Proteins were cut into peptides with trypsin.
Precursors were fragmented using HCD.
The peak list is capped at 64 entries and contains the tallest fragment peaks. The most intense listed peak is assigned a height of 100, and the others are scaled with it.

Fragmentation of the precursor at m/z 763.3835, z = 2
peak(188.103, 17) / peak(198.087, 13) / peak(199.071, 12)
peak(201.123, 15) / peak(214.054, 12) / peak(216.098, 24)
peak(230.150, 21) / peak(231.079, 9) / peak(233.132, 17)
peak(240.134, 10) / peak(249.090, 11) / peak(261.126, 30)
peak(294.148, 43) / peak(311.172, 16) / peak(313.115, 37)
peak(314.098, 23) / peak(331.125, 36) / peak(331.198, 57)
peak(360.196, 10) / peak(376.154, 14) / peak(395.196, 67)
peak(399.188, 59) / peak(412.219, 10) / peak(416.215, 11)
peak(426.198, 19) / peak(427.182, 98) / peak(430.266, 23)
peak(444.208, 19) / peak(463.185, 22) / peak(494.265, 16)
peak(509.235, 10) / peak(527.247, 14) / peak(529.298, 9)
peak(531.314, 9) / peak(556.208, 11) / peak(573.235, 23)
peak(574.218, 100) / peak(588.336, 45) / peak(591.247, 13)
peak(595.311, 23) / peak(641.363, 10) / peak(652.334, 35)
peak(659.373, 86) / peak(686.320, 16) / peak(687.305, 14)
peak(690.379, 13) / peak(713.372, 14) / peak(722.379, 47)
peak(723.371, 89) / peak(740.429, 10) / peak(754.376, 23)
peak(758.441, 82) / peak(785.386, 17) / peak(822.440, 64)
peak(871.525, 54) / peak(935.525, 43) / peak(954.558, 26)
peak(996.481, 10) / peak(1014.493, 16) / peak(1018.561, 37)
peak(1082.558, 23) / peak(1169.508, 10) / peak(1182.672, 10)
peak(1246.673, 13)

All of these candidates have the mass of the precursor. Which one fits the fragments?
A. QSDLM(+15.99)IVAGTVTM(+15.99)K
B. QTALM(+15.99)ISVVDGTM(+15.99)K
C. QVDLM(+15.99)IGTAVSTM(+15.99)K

The answer is A. The matched b and y ions number 13 for A, 2 for B and 3 for C.

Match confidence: 0.99
Peak labels: {"188.103": "a2", "198.087": "b2-H2O", "199.071": "b2-NH3", "201.123": "internal TV", "216.098": "b2", "230.150": "y2-CH4SO", "231.079": "internal TM(+15.99)-H2O", "233.132": "internal LM(+15.99)-CO", "249.090": "internal TM(+15.99)", "261.126": "internal LM(+15.99)", "294.148": "y2", "313.115": "b3-H2O", "314.098": "b3-NH3", "331.125": "b3", "331.198": "y3-CH4SO", "360.196": "internal M(+15.99)IV", "376.154": "internal DLM(+15.99)", "395.196": "y3", "416.215": "a4", "426.198": "b4-H2O", "427.182": "b4-NH3", "430.266": "y4-CH4SO", "444.208": "b4", "463.185": "internal SDLM(+15.99)", "494.265": "y4", "527.247": "b5-CH4SO", "531.314": "y5-CH4SO", "573.235": "b5-H2O", "574.218": "b5-NH3", "588.336": "y6-CH4SO", "591.247": "b5", "595.311": "y5", "652.334": "y6", "659.373": "y7-CH4SO", "686.320": "b6-H2O", "687.305": "b6-NH3", "723.371": "y7", "754.376": "p-H2O 2+", "758.441": "y8-CH4SO", "785.386": "b7-H2O", "822.440": "y8", "871.525": "y9-CH4SO", "935.525": "y9", "1014.493": "b10-H2O", "1018.561": "y10-CH4SO", "1082.558": "y10", "1246.673": "y12-CH4SO"}